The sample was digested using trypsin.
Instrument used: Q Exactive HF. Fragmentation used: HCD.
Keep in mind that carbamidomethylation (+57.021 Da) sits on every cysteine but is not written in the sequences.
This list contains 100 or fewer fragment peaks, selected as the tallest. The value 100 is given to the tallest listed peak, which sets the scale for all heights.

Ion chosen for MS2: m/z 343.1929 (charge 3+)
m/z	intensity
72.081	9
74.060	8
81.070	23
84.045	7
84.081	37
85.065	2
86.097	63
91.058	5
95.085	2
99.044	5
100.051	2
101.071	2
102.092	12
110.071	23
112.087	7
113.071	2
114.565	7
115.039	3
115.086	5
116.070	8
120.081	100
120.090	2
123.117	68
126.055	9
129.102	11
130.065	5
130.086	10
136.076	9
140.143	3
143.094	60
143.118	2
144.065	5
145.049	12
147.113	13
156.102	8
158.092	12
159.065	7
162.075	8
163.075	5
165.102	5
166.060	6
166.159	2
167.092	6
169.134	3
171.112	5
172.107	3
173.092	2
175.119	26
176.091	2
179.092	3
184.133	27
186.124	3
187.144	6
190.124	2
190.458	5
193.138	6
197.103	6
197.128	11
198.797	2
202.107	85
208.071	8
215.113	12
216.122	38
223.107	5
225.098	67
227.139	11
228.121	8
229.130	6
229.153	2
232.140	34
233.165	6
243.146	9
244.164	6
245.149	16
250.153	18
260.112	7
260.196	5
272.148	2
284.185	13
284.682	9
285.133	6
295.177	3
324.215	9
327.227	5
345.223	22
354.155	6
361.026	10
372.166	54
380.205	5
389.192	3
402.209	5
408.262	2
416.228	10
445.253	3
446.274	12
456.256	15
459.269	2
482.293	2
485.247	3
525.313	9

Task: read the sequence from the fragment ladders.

The neutral mass calculated from the precursor m/z 343.1929 and charge 3+ is 1026.557 Da.

y series, read from the C-terminus, starting from water plus a proton (19.018):
y1 175.119: +156.101 = R
y2 232.140: +57.021 = G
y3 345.223: +113.083 = L/I
y4 446.274: +101.051 = T
MH+ minus the last y ion: 581.29 = a gap, not read here

b series, reading in from the N-terminus, initial value a proton (1.007):
b2 225.098: +224.091 = a gap that fits H + S (order open)
b3 372.166: +147.068 = F
b4 485.247: +113.081 = L/I

The complement of y 446.274 lies 97.05 from b 485.247: P

Combined: [224.091]FLPTLGR. These steps give only the mass of each gap. Mass does not tell L from I, so L stands for either.

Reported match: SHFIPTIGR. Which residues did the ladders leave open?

SH accounts for the 224.091 gap (calc. 224.091).
Its calculated mass is 1026.561 Da, and the precursor gives 1026.557.

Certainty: very high, 99%
Matched peaks:
imm. T 74.060
imm. L/I 86.097
imm. H 110.071
imm. R-17 112.087
imm. F 120.081
y1-17 158.092
y1 175.119
a2 197.103
y2-17 215.113
b2 225.098
y2 232.140
y3 345.223
b3-18 354.155
b3 372.166
y4 446.274
b4 485.247
y5-18 525.313